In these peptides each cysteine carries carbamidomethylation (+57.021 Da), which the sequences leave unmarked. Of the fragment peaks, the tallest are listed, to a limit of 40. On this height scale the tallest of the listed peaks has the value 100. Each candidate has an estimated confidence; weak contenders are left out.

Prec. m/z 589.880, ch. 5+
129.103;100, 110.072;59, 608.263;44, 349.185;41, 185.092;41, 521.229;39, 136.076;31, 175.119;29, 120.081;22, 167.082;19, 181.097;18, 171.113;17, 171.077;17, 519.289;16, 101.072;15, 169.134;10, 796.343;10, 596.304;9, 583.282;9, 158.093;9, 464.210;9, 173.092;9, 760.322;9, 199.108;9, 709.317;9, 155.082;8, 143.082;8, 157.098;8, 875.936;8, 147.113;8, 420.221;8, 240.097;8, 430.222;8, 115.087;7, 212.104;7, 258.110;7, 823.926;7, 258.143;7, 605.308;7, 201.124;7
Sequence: QEKPAEKPAETPVATSPTATDSTSGDSSR
Estimated confidence: probable
Modified residues: none
Molecular formula: C120H197N35O51
Explained intensity: 40%
From protein: UV excision repair protein RAD23 homolog B (RAD23B, P54727)
Location: 145-173
Identified fragments:
* 175.119 = y1
* 349.185 = y3
* 464.210 = y4
* 521.229 = y5
* 608.263 = y6
* 709.317 = y7
* 796.343 = y8
* 258.110 = b2
* 605.308 = b11^2
* 158.093 = y1-17
* 240.097 = b2-18
* 185.092 = b3-17^2
* 596.304 = b11-18^2
* 823.926 = b16-18^2
* 101.072 = a1

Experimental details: Biological source: Homo sapiens. Recorded for this sample: material: peripheral blood mononuclear cells; treatment: untreated control; extract: cytoplasmic proteins; method: LC-MS/MS, Q Exactive. Digestion: trypsin. Fragmentation used: HCD.